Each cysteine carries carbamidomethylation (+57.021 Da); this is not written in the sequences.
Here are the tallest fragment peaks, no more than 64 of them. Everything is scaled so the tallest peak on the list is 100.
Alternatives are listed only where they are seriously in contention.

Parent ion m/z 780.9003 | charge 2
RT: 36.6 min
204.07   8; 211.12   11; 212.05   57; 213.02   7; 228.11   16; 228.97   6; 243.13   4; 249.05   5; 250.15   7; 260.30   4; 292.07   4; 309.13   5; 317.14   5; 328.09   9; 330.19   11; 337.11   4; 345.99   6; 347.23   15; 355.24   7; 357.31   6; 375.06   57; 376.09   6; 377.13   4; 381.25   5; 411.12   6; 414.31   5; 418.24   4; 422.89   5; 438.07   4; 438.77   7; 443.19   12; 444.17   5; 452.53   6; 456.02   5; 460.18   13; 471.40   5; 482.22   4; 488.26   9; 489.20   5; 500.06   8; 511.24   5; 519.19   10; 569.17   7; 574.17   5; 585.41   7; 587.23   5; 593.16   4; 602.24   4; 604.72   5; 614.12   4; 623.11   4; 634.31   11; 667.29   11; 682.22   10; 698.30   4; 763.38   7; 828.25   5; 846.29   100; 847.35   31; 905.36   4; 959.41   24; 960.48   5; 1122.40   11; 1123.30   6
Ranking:
1. INPNYLPDDTASIK, probability 99%
Modifications: none
Chemical formula: C69H109N17O24
Calculated monoisotopic mass: 1559.7831 Da
Error: +1.9 ppm
Explained intensity: 53%
From protein: Probable hydrolase YhcX (yhcX, P54608)
Residues: 189-202
Organism: Bacillus subtilis
Neutral mass: 1559.786 Da
Residues the ladder does not order: I1-N2, P3-N4, S12-K14
Peak identities:
204.07   8 ?; 211.12   11 b2-17; 212.05   57 ?; 213.02   7 ?; 228.11   16 b2; 228.97   6 ?; 243.13   4 y2-17; 249.05   5 ?; 250.15   7 ?; 260.30   4 ?; 292.07   4 ?; 309.13   5 ?; 317.14   5 ?; 328.09   9 ?; 330.19   11 y3-17; 337.11   4 ?; 345.99   6 ?; 347.23   15 y3; 355.24   7 ?; 357.31   6 ?; 375.06   57 y7^2+; 376.09   6 ?; 377.13   4 ?; 381.25   5 ?; 411.12   6 a4; 414.31   5 ?; 418.24   4 y4; 422.89   5 ?; 438.07   4 ?; 438.77   7 ?; 443.19   12 ?; 444.17   5 ?; 452.53   6 ?; 456.02   5 ?; 460.18   13 ?; 471.40   5 ?; 482.22   4 ?; 488.26   9 ?; 489.20   5 ?; 500.06   8 ?; 511.24   5 ?; 519.19   10 y5; 569.17   7 ?; 574.17   5 a5; 585.41   7 ?; 587.23   5 ?; 593.16   4 ?; 602.24   4 b5; 604.72   5 ?; 614.12   4 ?; 623.11   4 ?; 634.31   11 y6; 667.29   11 y12^2+; 682.22   10 ?; 698.30   4 b6-17; 763.38   7 ?; 828.25   5 y8-18; 846.29   100 y8; 847.35   31 y8 iso1; 905.36   4 ?; 959.41   24 y9; 960.48   5 y9 iso1; 1122.40   11 y10; 1123.30   6 y10 iso1

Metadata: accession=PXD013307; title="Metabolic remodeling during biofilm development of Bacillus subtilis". The analysed material came from Bacillus subtilis subsp. subtilis NCIB 3610 = ATCC 6051 = DSM 10. Sample details: strain: NCIB 3610; material: pellicle biofilm cells; time: 32 h. Digestion: trypsin. How were the ions fragmented? By HCD. Fragments were measured at unit resolution, so match them within 0.5 m/z.